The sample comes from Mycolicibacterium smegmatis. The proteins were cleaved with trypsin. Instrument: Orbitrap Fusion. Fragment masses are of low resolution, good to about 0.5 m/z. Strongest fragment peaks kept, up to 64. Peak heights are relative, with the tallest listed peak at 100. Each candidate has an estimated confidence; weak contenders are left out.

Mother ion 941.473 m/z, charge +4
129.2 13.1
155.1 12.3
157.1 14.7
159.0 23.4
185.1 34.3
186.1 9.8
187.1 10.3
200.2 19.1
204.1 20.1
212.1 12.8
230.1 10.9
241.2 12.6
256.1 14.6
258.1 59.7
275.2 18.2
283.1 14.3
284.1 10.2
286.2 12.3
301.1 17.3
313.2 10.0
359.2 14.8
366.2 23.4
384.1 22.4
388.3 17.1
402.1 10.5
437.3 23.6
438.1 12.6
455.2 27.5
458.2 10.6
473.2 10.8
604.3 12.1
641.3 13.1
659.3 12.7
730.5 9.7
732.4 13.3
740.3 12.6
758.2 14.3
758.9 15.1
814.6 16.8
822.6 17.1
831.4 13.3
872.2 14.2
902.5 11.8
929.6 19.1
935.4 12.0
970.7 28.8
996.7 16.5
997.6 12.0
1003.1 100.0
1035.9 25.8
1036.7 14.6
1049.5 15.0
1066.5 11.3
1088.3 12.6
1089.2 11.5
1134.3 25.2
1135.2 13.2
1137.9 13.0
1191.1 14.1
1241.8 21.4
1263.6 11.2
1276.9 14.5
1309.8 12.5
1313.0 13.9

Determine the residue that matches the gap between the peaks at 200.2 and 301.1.
Gap of 100.9 observed, consistent with residue mass 101.0 for threonine (T).

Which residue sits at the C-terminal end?
Lysine, K.

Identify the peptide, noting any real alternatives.
1. AGATTAWVPSPTAATLHAMHYHQVDVFAVQSELAGK	0.99

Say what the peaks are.
129.2	b2 or y1-H2O
159.0	W immonium
187.1	y2-NH3
200.2	b3
204.1	y2
258.1	y3-NH3
275.2	y3
283.1	b4-H2O
301.1	b4
388.3	y4
402.1	b5
455.2	b6-H2O
473.2	b6
604.3	y6
641.3	b7-H2O
659.3	b7
732.4	y7
814.6	y15++
831.4	y8
902.5	y9
1049.5	y10
1134.3	y20++
1191.1	y21++
1263.6	y12
1276.9	y23++

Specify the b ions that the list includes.
b3, b4, b5, b6 and b7.

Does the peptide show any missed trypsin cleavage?
No missed cleavages.

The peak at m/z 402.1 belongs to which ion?
That's b5 at m/z 402.1, in other words the first 5 residues (AGATT), charge 1+.